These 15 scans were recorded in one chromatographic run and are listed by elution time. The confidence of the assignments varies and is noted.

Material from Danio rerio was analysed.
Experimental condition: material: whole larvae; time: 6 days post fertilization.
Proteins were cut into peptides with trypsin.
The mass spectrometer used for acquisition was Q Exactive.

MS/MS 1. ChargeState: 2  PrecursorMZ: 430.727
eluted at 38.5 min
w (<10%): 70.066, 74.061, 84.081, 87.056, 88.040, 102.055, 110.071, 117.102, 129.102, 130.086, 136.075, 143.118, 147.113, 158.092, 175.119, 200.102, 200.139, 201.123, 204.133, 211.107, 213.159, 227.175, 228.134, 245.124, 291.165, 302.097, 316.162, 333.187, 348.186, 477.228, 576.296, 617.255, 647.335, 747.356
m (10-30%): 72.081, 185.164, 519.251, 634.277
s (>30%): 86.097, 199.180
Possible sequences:
  LLDGEASR (0.99)
Chemical formula: C35H61N11O14; Backbone bonds with an ion: 5 of 7; Source protein: Keratin 91 (krt91, Q6DHB6)
Fragment annotation: 86.097 [immonium L/I]; 88.040 [immonium D]; 102.055 [immonium E]; 158.092 [y1-NH3]; 175.119 [y1]; 199.180 [a2]; 227.175 [b2]; 245.124 [y2-NH3]; 302.097 [internal DGE]; 316.162 [y3-NH3]; 333.187 [y3]; 519.251 [y5]; 617.255 [y6-NH3]; 634.277 [y6]; 747.356 [y7]

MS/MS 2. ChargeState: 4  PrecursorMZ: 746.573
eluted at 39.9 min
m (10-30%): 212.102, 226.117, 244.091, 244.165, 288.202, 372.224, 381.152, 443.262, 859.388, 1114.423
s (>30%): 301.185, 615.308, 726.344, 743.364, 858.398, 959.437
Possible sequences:
  DQHTEDTTGEEQDKAPNQTDQGDAAGPK (0.90)
Chemical formula: C118H183N37O54; Backbone bonds with an ion: 11 of 27; Source protein: Enolase-phosphatase E1 (si:ch211-137a8.4, X1WH50)
Fragment annotation: 212.102 [internal PN]; 226.117 [internal AGP]; 244.091 [b2]; 244.165 [y2]; 301.185 [y3]; 372.224 [y4]; 381.152 [b3]; 443.262 [y5]; 615.308 [y7]; 726.344 [y8-NH3]; 743.364 [y8]; 858.398 [y9]; 959.437 [y10]; 1114.423 [b10]

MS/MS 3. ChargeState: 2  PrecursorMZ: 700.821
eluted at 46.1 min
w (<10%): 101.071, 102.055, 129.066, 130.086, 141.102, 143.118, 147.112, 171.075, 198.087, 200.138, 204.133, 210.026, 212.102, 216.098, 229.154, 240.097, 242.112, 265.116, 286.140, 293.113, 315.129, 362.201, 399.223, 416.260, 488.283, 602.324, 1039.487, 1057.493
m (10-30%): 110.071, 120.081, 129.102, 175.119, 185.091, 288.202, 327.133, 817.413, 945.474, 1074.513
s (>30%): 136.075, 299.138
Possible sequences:
  YYEQSQNAEIR (0.90)
Chemical formula: C60H89N17O22; Backbone bonds with an ion: 7 of 10; Source protein: Laminin subunit beta-1 (lamb1a, Q8JHV7)
Fragment annotation: 101.071 [immonium Q]; 102.055 [immonium E]; 136.075 [immonium Y]; 175.119 [y1]; 198.087 [internal QS-H2O]; 216.098 [internal QS]; 265.116 [internal YE-CO]; 288.202 [y2]; 293.113 [internal YE]; 299.138 [a2]; 315.129 [internal NAE]; 327.133 [b2]; 488.283 [y4]; 602.324 [y5]; 817.413 [y7]; 945.474 [y8]; 1057.493 [y9-NH3]; 1074.513 [y9]

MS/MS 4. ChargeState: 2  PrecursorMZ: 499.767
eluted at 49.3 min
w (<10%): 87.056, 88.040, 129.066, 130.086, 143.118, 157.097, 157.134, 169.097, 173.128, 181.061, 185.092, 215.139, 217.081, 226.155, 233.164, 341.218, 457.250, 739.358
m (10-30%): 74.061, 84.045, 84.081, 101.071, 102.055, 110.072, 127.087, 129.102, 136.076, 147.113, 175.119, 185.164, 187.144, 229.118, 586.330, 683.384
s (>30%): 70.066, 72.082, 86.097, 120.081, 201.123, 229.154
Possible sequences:
  DLSPGSAPVR (0.90)
Chemical formula: C42H71N13O15; Backbone bonds with an ion: 4 of 9; Source protein: Embryonic alpha globin e1 (hbae1.1, Q7ZT21)
Fragment annotation: 70.066 [immonium P]; 72.082 [immonium V]; 86.097 [immonium L/I]; 88.040 [a1]; 157.097 [internal SP-CO]; 169.097 [internal AP]; 175.119 [y1]; 185.092 [internal SP]; 201.123 [a2]; 229.118 [b2]; 586.330 [y6]; 683.384 [y7]

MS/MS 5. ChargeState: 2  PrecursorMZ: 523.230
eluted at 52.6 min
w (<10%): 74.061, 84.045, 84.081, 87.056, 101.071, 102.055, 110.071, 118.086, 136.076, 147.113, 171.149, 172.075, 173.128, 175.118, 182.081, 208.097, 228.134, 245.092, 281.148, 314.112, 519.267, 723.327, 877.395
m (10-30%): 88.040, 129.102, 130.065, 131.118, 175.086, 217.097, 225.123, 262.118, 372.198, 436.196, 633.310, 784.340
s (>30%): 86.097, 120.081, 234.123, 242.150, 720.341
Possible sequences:
  NFSNFGGM(+15.99)R (0.80)
  NFSNYGGMR (0.10)
Fragment annotation, assuming the first: 87.056 [a1]; 120.081 [immonium F]; 175.118 [y1]; 234.123 [a2]; 245.092 [b2-NH3]; 262.118 [b2]; 372.198 [y4-CH4SO]; 436.196 [y4]; 519.267 [y5-CH4SO]; 633.310 [y6-CH4SO]; 720.341 [y7-CH4SO]; 784.340 [y7]

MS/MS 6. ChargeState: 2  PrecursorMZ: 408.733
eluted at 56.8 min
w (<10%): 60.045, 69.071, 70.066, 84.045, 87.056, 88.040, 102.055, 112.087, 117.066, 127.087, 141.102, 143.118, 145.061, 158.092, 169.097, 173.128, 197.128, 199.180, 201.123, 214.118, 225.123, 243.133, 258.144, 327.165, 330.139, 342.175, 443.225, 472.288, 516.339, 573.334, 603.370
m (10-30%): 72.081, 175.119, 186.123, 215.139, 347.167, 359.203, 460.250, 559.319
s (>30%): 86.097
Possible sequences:
  SGISLPSR (0.99)
Chemical formula: C34H61N11O12; Backbone bonds with an ion: 5 of 7; Source protein: Myomesin 2a (myom2a, E7EYE1)
Fragment annotation: 60.045 [a1]; 70.066 [immonium P]; 86.097 [immonium L/I]; 112.087 [immonium R-NH3]; 117.066 [a2]; 145.061 [b2]; 158.092 [y1-NH3]; 173.128 [internal IS-CO]; 175.119 [y1]; 201.123 [internal IS]; 258.144 [b3]; 327.165 [b4-H2O]; 342.175 [y3-NH3]; 359.203 [y3]; 472.288 [y4]; 559.319 [y5]

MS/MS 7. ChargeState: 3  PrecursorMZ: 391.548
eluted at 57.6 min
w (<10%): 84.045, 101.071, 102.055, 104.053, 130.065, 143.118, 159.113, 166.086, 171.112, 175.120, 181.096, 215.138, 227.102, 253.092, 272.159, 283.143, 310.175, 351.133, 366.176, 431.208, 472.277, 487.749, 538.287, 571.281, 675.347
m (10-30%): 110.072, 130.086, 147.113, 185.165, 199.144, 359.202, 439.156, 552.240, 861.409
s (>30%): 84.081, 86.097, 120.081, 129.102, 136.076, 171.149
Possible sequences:
  VVLGEHDIYK (0.99)
Chemical formula: C54H85N13O16; Backbone bonds with an ion: 6 of 9; Source protein: pancreatic elastase (cela1.6, Q6AZC0)
Fragment annotation: 84.045 [immonium E-H2O]; 84.081 [immonium K-NH3]; 86.097 [immonium L/I]; 102.055 [immonium E]; 110.072 [immonium H]; 129.102 [y1-H2O]; 130.086 [y1-NH3]; 136.076 [immonium Y]; 143.118 [internal LG-CO]; 147.113 [y1]; 171.112 [internal LG]; 171.149 [a2]; 199.144 [b2]; 253.092 [internal HD]; 310.175 [y2]; 366.176 [internal HDI]; 431.208 [y7++]; 439.156 [internal GEHD]; 487.749 [y8++]; 538.287 [y4]; 675.347 [y5]; 861.409 [y7]

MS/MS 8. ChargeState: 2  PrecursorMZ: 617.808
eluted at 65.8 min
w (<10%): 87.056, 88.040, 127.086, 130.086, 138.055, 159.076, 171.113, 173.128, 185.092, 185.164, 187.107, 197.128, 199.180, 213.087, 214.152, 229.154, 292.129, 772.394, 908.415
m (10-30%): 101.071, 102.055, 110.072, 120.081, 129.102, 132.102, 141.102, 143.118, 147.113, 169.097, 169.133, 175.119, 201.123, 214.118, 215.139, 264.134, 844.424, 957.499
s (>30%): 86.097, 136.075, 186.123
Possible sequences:
  NVLSDLNM(+15.99)GQK (0.90)
Chemical formula: C50H87N15O19S; Backbone bonds with an ion: 3 of 10; Source protein: Si:dkeyp-113d7.4 protein (krt1-19e, Q1JQ08)
Fragment annotation: 86.097 [immonium L/I]; 87.056 [a1]; 88.040 [immonium D]; 101.071 [immonium Q]; 129.102 [y1-H2O]; 130.086 [y1-NH3]; 147.113 [y1]; 186.123 [a2]; 214.118 [b2]; 908.415 [y8]; 957.499 [y9-CH4SO]

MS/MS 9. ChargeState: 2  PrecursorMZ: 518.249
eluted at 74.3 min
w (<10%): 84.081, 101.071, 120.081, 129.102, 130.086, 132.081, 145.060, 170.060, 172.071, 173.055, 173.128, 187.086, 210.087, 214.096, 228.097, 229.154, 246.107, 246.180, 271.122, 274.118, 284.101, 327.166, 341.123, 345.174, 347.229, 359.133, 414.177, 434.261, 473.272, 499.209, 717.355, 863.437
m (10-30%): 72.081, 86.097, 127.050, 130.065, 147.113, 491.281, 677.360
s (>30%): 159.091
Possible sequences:
  GDWWGSTVK (0.99)
Chemical formula: C48H66N12O14; Backbone bonds with an ion: 7 of 8; Source protein: pancreatic elastase (cela1.6, Q6AZC0)
Fragment annotation: 72.081 [immonium V]; 84.081 [immonium K-NH3]; 129.102 [y1-H2O]; 130.086 [y1-NH3]; 145.060 [a2]; 147.113 [y1]; 159.091 [immonium W]; 173.055 [b2]; 228.097 [internal GST-H2O]; 229.154 [y2-NH3]; 246.107 [internal GST]; 246.180 [y2]; 341.123 [b3-H2O]; 345.174 [internal GSTV]; 347.229 [y3]; 359.133 [b3]; 434.261 [y4]; 473.272 [y5-H2O]; 491.281 [y5]; 677.360 [y6]; 863.437 [y7]

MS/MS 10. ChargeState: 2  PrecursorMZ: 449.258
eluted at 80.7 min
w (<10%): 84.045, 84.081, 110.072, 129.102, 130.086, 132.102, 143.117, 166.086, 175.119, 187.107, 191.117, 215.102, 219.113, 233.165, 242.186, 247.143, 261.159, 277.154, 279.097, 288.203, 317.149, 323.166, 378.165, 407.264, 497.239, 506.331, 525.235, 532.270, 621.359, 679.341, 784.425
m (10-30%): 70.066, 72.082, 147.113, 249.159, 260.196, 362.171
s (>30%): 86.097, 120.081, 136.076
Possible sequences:
  LYDVFIK (0.99)
Chemical formula: C45H68N8O11; Backbone bonds with an ion: 6 of 6; Source protein: Succinate--CoA ligase [ADP-forming] subunit beta, mitochondrial (sucla2, Q6PBI0)
Fragment annotation: 72.082 [immonium V]; 84.081 [immonium K-NH3]; 86.097 [immonium L/I]; 120.081 [immonium F]; 129.102 [y1-H2O]; 130.086 [y1-NH3]; 136.076 [immonium Y]; 147.113 [y1]; 187.107 [internal DV-CO]; 215.102 [internal DV]; 233.165 [internal FI-CO]; 242.186 [y2-H2O]; 247.143 [internal VF]; 249.159 [a2]; 260.196 [y2]; 261.159 [internal FI]; 277.154 [b2]; 279.097 [internal YD]; 362.171 [internal DVF]; 378.165 [internal YDV]; 407.264 [y3]; 506.331 [y4]; 525.235 [internal YDVF]; 621.359 [y5]; 784.425 [y6]

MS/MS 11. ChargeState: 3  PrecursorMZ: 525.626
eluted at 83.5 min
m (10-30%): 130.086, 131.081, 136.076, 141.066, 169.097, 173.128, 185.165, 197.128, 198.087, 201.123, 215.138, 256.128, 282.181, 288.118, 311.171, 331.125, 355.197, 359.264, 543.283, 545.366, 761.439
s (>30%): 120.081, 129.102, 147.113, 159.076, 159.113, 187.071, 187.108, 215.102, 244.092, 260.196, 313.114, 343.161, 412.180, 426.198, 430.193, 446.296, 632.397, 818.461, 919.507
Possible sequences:
  VDQSILTGESVSVIK (0.55)
  VDQSILTGESVSVLK (0.45)
Fragment annotation, assuming the first: 129.102 [y1-H2O]; 130.086 [y1-NH3]; 131.081 [internal TG-CO]; 141.066 [internal TG-H2O]; 147.113 [y1]; 159.076 [internal TG]; 173.128 [internal SI-CO]; 187.071 [internal GE]; 187.108 [a2]; 201.123 [internal SI]; 215.102 [b2]; 215.138 [y4-NH3++]; 244.092 [internal DQ]; 260.196 [y2]; 288.118 [internal TGE]; 313.114 [internal DQS-H2O]; 331.125 [internal DQS]; 343.161 [b3]; 359.264 [y3]; 412.180 [b4-H2O]; 430.193 [b4]; 446.296 [y4]; 545.366 [y5]; 632.397 [y6]; 761.439 [y7]; 818.461 [y8]; 919.507 [y9]

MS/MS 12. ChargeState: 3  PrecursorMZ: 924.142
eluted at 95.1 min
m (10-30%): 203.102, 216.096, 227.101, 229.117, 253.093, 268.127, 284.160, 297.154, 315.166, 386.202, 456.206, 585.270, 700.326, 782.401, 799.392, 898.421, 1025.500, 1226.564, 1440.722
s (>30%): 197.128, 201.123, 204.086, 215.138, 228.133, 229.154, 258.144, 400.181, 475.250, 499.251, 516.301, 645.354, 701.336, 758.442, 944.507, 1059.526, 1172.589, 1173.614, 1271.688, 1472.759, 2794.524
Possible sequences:
  VQSVESAVPSTNVSGGVIDADLGIAEQK (0.90)
Chemical formula: C117H196N32O45; Backbone bonds with an ion: 10 of 27; Source protein: AHNAK nucleoprotein (ahnak, F1QZ50)
Fragment annotation: 197.128 [internal VP]; 201.123 [internal VE-CO]; 216.096 [internal QS]; 228.133 [b2]; 229.117 [internal VE]; 258.144 [y2-NH3]; 284.160 [internal VPS]; 297.154 [b3-H2O]; 315.166 [b3]; 386.202 [y3-H2O]; 400.181 [internal PSTN]; 475.250 [y4]; 499.251 [internal PSTNV]; 645.354 [y6]; 701.336 [b7]; 758.442 [y7]; 782.401 [b8-H2O]; 944.507 [y9]; 1059.526 [y10]; 1271.688 [y12]; 1472.759 [y15]

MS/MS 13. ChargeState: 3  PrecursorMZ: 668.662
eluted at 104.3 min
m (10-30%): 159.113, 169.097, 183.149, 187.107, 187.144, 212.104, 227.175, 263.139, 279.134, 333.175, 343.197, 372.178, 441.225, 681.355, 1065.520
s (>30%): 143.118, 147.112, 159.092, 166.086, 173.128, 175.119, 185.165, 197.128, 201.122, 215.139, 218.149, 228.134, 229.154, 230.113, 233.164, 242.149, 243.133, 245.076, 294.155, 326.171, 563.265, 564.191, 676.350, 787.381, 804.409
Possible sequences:
  TQLEELEDELQLTEDAK (0.99)
Chemical formula: C84H138N20O36; Backbone bonds with an ion: 8 of 16; Source protein: Myosin-9a isoform X1 (myh9a, A0A8M2BD16)
Fragment annotation: 147.112 [y1]; 201.122 [y2-NH3]; 212.104 [b2-H2O]; 218.149 [y2]; 230.113 [b2]; 326.171 [b3-NH3]; 333.175 [y3]; 343.197 [b3]; 372.178 [internal LEE]; 563.265 [y5]; 676.350 [y6]; 787.381 [y7-NH3]; 804.409 [y7]

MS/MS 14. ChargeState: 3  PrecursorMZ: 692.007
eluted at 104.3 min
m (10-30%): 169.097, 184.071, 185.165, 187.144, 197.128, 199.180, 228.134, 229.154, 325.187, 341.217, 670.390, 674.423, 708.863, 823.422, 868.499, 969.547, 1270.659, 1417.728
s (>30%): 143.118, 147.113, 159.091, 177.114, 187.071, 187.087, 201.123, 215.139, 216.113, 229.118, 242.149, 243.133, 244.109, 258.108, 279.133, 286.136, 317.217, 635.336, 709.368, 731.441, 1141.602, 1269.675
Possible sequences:
  GWGEVEFGAGDTHGPLFGLK (0.99)
Chemical formula: C96H136N24O28; Backbone bonds with an ion: 10 of 19; Source protein: DnaJ homolog subfamily C member 11 (dnajc11a, Q802X9)
Fragment annotation: 147.113 [y1]; 159.091 [immonium W]; 216.113 [a2]; 244.109 [b2]; 317.217 [y3]; 635.336 [y13++]; 674.423 [y6]; 708.863 [y14++]; 709.368 [y14++ iso1]; 731.441 [y7]; 868.499 [y8]; 969.547 [y9]; 1141.602 [y11]; 1269.675 [y13]

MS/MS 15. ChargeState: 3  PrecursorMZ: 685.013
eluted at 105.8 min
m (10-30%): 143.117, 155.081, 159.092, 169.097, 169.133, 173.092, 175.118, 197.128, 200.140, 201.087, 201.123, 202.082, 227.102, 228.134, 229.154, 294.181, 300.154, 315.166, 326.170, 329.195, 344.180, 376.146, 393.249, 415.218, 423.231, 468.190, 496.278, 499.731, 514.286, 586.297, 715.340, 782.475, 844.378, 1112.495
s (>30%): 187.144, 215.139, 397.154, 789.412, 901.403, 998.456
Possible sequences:
  TLEAVISNLNPGEEYTFR (0.99)
Chemical formula: C91H141N23O31; Backbone bonds with an ion: 12 of 17; Source protein: Titin isoform X1 (ttn.1, A0AC58GHJ4)
Fragment annotation: 155.081 [internal PG]; 173.092 [internal EA-CO]; 175.118 [y1]; 187.144 [a2]; 197.128 [b2-H2O]; 200.140 [internal NL-CO]; 201.087 [internal EA]; 201.123 [internal IS]; 202.082 [internal SN]; 215.139 [b2]; 228.134 [internal NL]; 300.154 [internal EAV]; 315.166 [internal ISN]; 326.170 [b3-H2O]; 344.180 [b3]; 415.218 [b4]; 423.231 [y3]; 496.278 [b5-H2O]; 499.731 [y8++]; 514.286 [b5]; 586.297 [y4]; 715.340 [y5]; 844.378 [y6]; 901.403 [y7]; 998.456 [y8]; 1112.495 [y9]